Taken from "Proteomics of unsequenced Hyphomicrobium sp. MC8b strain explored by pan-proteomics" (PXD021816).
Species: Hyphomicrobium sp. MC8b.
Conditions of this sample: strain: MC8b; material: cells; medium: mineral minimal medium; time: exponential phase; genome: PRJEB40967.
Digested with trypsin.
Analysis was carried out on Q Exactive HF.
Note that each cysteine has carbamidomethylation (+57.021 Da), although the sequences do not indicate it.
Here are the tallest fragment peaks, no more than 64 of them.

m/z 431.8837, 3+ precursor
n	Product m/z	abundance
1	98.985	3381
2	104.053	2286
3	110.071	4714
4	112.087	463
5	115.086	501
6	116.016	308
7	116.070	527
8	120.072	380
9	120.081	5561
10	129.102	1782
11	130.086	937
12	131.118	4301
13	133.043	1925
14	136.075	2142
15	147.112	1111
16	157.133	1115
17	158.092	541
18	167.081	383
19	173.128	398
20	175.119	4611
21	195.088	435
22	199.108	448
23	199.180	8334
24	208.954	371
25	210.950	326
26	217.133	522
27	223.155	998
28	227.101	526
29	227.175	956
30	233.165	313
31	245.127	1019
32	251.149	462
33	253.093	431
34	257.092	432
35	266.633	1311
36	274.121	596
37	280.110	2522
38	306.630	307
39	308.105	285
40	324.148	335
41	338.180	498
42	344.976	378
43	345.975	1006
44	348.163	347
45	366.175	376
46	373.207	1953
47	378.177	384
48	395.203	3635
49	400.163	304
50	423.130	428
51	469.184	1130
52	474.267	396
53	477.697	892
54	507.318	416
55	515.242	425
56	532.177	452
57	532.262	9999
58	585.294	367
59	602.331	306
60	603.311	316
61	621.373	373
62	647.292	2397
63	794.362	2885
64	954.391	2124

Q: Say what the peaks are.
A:
175.119,y1
338.180,y2
395.203,y3
532.262,y4
266.633,y4²⁺
647.292,y5
324.148,y5²⁺
794.362,y6
954.391,y7
477.697,y7²⁺
227.175,b2
158.092,y1-NH3
378.177,y3-NH3
469.184,y7-NH3²⁺
199.180,a2
195.088,int. HG
253.093,int. DH
274.121,int. LC
280.110,int. CF-CO
308.105,int. CF
400.163,int. FDH
423.130,int. CFD
110.071,Imm-H
112.087,Imm-R-NH3
120.081,Imm-F
133.043,Imm-C(cam)
136.075,Imm-Y

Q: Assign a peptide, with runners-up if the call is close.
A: {"LILCFDHGYR": "99%"}

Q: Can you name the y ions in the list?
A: y1, y2, y3, y4, y5, y6 and y7.